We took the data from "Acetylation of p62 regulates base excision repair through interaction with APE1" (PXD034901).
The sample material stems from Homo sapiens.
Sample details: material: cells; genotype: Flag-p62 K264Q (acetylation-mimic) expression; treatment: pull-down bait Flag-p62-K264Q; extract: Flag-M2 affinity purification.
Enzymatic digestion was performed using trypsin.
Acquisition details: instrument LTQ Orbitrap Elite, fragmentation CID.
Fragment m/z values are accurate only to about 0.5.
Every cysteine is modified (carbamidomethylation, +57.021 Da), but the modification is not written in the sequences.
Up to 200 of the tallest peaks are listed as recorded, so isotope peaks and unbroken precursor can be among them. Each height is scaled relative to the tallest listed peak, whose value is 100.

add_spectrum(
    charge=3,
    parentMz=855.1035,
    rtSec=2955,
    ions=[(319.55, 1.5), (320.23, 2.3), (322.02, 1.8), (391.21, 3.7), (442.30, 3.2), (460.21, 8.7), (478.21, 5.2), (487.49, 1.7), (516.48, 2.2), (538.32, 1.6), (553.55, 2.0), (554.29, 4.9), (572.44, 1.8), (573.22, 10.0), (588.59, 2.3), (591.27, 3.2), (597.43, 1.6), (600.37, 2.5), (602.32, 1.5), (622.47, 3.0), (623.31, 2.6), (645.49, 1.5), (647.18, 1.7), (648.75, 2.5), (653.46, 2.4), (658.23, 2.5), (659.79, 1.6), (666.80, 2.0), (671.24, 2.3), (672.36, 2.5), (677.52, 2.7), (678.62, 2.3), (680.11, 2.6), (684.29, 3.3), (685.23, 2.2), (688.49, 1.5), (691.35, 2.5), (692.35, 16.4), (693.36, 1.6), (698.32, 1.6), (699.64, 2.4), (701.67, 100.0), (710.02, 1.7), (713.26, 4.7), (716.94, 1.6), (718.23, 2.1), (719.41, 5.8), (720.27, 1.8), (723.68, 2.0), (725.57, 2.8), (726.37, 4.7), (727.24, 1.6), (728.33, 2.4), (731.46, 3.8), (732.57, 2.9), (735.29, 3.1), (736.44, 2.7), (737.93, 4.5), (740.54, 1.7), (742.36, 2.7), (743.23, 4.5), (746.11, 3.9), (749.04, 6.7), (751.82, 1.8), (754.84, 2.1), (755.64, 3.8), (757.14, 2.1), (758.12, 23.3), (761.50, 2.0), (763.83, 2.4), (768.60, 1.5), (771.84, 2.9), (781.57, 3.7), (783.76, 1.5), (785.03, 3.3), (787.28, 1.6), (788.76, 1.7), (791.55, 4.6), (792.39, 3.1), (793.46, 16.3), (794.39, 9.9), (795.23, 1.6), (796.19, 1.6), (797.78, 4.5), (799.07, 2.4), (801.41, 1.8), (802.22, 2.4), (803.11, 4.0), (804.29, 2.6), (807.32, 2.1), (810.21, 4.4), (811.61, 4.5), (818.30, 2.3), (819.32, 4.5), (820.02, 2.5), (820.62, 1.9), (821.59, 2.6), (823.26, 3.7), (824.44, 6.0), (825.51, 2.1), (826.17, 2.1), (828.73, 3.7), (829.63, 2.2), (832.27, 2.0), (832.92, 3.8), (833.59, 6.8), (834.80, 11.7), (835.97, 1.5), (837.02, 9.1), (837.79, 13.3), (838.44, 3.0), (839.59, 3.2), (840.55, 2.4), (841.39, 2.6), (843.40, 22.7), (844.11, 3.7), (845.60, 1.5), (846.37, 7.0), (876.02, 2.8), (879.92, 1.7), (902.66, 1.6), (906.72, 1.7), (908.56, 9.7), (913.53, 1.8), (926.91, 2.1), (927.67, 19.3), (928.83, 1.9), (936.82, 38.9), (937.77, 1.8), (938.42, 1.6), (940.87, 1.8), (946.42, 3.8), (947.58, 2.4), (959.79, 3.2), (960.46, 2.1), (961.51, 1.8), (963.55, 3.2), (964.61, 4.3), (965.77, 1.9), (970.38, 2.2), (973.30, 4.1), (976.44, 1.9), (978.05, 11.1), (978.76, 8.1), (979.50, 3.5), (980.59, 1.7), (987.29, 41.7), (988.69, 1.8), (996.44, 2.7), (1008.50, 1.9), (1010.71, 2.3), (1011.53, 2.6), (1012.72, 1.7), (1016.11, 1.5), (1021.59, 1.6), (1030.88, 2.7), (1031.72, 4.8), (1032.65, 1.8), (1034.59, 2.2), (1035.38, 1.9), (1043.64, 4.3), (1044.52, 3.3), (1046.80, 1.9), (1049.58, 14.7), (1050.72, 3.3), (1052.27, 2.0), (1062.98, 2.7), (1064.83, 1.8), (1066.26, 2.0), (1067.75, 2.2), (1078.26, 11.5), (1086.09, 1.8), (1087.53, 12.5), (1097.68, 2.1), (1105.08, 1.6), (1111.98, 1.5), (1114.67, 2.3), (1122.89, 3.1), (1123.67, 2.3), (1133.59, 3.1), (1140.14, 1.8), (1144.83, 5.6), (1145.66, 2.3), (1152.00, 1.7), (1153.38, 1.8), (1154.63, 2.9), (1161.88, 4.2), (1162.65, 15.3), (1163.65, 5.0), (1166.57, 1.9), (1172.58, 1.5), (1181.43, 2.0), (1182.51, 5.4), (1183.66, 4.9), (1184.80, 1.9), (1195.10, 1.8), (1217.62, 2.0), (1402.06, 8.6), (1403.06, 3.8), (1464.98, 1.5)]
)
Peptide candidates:
  (fo)-QYASLTGTQALPPLFSLGYHQSR (0.40)
Observed mass: 2562.289 Da
Interpreted peaks:
ion	m/z
b2	320.23
b3	391.21
b4-H2O	460.21
b4	478.21
b5-H2O or b11-H2O^2+	573.22
b5	591.27
b6	692.35
b6 13C	693.36
y12^2+	701.67
y13^2+	758.12
y14^2+	793.46
y7-NH3 or b16-H2O^2+	843.40
y17-H2O^2+	927.67
y17^2+	936.82
y18-H2O^2+	978.05
y18^2+	987.29
b10	1049.58
b10 13C	1050.72
y20-H2O^2+	1078.26
b20^2+ or y20^2+	1087.53
b11	1162.65
b11 13C	1163.65